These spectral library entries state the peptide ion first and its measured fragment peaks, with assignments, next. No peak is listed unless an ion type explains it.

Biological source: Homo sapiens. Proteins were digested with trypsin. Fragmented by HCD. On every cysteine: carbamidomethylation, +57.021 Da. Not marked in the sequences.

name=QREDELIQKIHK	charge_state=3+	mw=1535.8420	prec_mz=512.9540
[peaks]
110.071 18 "imm(H)"
129.102 36 "y1-H2O"
130.086 14 "y1-NH3"
147.113 17 "y1"
251.150 15 "int(IH)"
266.161 28 "y2-H2O"
284.171 33 "y2"
318.694 10 "y5-NH3²⁺"
379.244 11 "y3-H2O"
397.255 18 "y3"
506.951 29 "precursor-H2O³⁺"
507.281 33 "precursor-NH3³⁺"
525.352 18 "y4"
529.236 32 "b4"
636.386 30 "y5-NH3"
640.264 10 "b5-H2O"
641.254 14 "b5-NH3"
653.408 33 "y5"
658.278 100 "b5"
695.875 17 "b11²⁺"
743.366 11 "a6"
753.350 13 "b6-H2O"
754.341 11 "b6-NH3"
766.491 20 "y6"
771.362 94 "b6"
884.444 24 "b7"
1012.506 8 "b8"
Confidence: 99%

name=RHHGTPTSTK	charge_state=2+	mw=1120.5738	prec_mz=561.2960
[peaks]
110.072 74 "imm(H)"
112.088 25 "imm(R-NH3)"
129.103 100 "y1-H2O"
130.087 56 "y1-NH3"
147.114 92 "y1"
248.162 31 "y2"
258.147 17 "y5-H2O²⁺"
294.169 33 "b2"
335.194 34 "y3"
385.197 19 "b7-H2O²⁺"
394.203 19 "b7²⁺"
428.716 23 "b8-H2O²⁺"
431.229 19 "b3"
479.734 20 "b9-NH3²⁺"
488.249 15 "b4"
533.295 42 "y5"
552.296 49 "precursor-H2O²⁺"
552.787 79 "precursor-NH3²⁺"
571.285 18 "b5-H2O"
589.299 41 "b5"
691.368 16 "y7"
769.389 17 "b7-H2O"
787.399 15 "b7"
Confidence: 99%

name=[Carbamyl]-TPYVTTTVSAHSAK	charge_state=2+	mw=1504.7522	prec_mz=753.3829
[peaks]
110.072 45 "imm(H)"
129.102 60 "y1-H2O"
130.086 14 "y1-NH3"
136.076 39 "imm(Y)"
147.113 28 "y1"
224.103 20 "b2-H2O"
233.128 46 "int(PY-CO)"
242.114 12 "b2"
261.123 65 "int(PY)"
360.192 26 "int(PYV)"
405.177 11 "b3"
442.243 12 "y4"
461.241 21 "int(PYVT)"
600.309 20 "y6"
681.364 25 "y13²⁺"
699.379 14 "y7"
744.863 14 "precursor-NH3²⁺"
800.420 21 "y8"
901.474 34 "y9"
1002.519 100 "y10"
1101.591 47 "y11"
1264.652 15 "y12"
Confidence: 99%

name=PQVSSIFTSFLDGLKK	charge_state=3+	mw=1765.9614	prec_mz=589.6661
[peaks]
101.072 7 "imm(Q)"
120.082 100 "imm(F)"
129.103 28 "y1-H2O"
130.087 5 "y1-NH3"
147.114 10 "y1"
173.130 6 "int(SI-CO)"
198.125 4 "a2"
201.125 9 "int(SI)"
226.120 28 "b2"
229.119 6 "int(LD)"
275.210 9 "y2"
325.189 14 "b3"
412.218 7 "b4"
445.317 12 "y4"
481.243 7 "b5-H2O"
499.254 9 "b5"
560.344 13 "y5"
594.327 13 "b6-H2O"
612.339 11 "b6"
673.428 14 "y6"
759.412 4 "b7"
820.499 11 "y7"
907.530 18 "y8"
1008.580 15 "y9"
1155.650 5 "y10"
Confidence: 99%